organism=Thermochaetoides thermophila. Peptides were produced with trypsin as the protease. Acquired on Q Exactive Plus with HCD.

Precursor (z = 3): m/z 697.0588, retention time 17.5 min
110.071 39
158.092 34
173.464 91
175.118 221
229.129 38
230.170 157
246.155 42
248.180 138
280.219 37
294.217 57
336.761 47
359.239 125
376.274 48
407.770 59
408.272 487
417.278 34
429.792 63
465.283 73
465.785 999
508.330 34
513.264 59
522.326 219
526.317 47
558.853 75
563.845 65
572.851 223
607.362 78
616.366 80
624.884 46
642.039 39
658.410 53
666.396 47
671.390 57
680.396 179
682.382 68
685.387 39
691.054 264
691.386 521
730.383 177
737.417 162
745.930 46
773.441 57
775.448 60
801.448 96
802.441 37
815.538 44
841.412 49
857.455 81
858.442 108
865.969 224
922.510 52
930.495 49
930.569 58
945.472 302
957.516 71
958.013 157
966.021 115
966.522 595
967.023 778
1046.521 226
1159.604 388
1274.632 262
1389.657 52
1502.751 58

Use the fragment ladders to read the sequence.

Precursor: m/z 697.0588; charge: 3+; neutral mass: 2088.155 Da.

Start at 19.018 (water plus a proton) and follow the y series from the C-terminus:
y1 175.118: +156.100 = R
y2 246.155: +71.037 = A
y3 359.239: +113.084 = L/I
y 730.383: +371.144 = an unresolved gap
y 858.442: +128.059 = Q
y 945.472: +87.030 = S
y 1046.521: +101.049 = T
y 1159.604: +113.083 = L/I
y 1274.632: +115.028 = D
y 1389.657: +115.025 = D
y 1502.751: +113.094 = L/I
What remains between the final y ion and the whole peptide (MH+)? 586.41 = K(+229.16) with the terminal +229.16

b ladder (N-terminus first), start = proton (1.007):
b 815.538: +814.531 = an unresolved gap
b 930.569: +115.031 = D

These steps get as far as (tmt)-K(tmt)LDDLTSQ(371.144 Da)LAR, leaving the gaps open. L stands for leucine or isoleucine, which have the same mass.

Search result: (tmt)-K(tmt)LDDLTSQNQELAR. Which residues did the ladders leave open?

Gap 371.144 -> NQE (371.144)
Total: 2088.158 Da calculated, 2088.155 Da from the precursor.

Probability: 0.99
Fragment assignments: 175.118 is y1 | 246.155 is y2 | 359.239 is y3 | 730.383 is y6 | 858.442 is y7 | 945.472 is y8 | 1046.521 is y9 | 1159.604 is y10 | 1274.632 is y11 | 1389.657 is y12 | 1502.751 is y13 | 294.217 is b1(2+) | 815.538 is b3 | 408.272 is b3(2+) | 930.569 is b4 | 465.785 is b4(2+) | 522.326 is b5(2+) | 572.851 is b6(2+) | 616.366 is b7(2+) | 680.396 is b8(2+) | 737.417 is b9(2+) | 801.448 is b10(2+) | 865.969 is b11(2+) | 922.510 is b12(2+) | 158.092 is y1-17 | 229.129 is y2-17 | 841.412 is y7-17 | 563.845 is b6-18(2+) | 607.362 is b7-18(2+) | 671.390 is b8-18(2+) | 857.455 is b11-17(2+) | 691.054 is precursor-18(3+) | 691.386 is precursor-17(3+) | 230.170 is cleaved tag